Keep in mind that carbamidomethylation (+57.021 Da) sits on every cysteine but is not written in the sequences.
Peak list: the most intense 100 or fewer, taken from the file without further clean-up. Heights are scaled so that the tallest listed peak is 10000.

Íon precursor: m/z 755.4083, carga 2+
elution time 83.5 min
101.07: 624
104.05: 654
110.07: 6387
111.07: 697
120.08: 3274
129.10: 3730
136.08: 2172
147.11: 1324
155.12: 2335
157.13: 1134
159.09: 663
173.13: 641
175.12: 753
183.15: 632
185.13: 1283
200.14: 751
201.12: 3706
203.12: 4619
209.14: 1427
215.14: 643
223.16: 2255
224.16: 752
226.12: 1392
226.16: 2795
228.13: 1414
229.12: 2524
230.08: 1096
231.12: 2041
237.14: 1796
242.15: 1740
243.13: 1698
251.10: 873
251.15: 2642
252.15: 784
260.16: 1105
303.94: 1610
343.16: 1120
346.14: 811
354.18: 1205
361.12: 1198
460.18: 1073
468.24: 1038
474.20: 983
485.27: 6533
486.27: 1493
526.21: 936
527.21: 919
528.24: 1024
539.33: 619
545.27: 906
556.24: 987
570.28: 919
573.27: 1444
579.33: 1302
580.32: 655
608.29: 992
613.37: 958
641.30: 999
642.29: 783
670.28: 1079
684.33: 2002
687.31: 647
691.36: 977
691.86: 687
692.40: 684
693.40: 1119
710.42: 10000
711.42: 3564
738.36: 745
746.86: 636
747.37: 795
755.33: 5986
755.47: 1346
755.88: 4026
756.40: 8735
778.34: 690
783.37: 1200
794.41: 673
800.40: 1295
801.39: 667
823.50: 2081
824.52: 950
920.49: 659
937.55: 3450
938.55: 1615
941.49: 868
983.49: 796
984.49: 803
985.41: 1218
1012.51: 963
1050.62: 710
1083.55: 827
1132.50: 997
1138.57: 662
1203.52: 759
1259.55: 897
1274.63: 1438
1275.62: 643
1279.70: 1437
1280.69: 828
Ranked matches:
- VMDNLNLPKPQQI (prob. 0.99)
Mods: none | Calculated monoisotopic mass: 1508.8021 Da | Precursor mass error: -0.0 ppm | Explained intensity: 37% | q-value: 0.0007 | Source protein: Persulfide dioxygenase ETHE1, mitochondrial (Ethe1, Q9DCM0) | Measured neutral mass: 1508.802 Da | Residues whose order the peaks leave open: V1-M2, P10-Q11, Q12-I13
Explained peaks: 101.07 [imm. Q], 104.05 [imm. M], 203.12 [a2], 231.12 [b2], 242.15 [y2-H2O], 243.13 [y2-NH3], 260.16 [y2], 343.16 [DNL internal], 346.14 [b3], 354.18 [PQQ internal], 361.12 [MDN internal], 460.18 [b4], 468.24 [y4-NH3], 474.20 [MDNL internal], 485.27 [y4], 486.27 [y4+i], 545.27 [a5], 556.24 [b5-NH3], 573.27 [b5], 579.33 [PKPQQ internal], 613.37 [y5], 687.31 [b6], 693.40 [y6-NH3], 710.42 [y6], 711.42 [y6+i], 783.37 [b7-NH3], 800.40 [b7], 823.50 [y7], 937.55 [y8], 938.55 [y8+i], 1279.70 [y11]

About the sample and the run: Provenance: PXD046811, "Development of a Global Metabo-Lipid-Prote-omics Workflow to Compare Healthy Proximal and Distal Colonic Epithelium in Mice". This one is from Mus musculus. Sample details: genotype: wild type; health: healthy. Peptides were produced with trypsin as the protease. The spectra come from Q Exactive HF-X, and fragmentation was by HCD.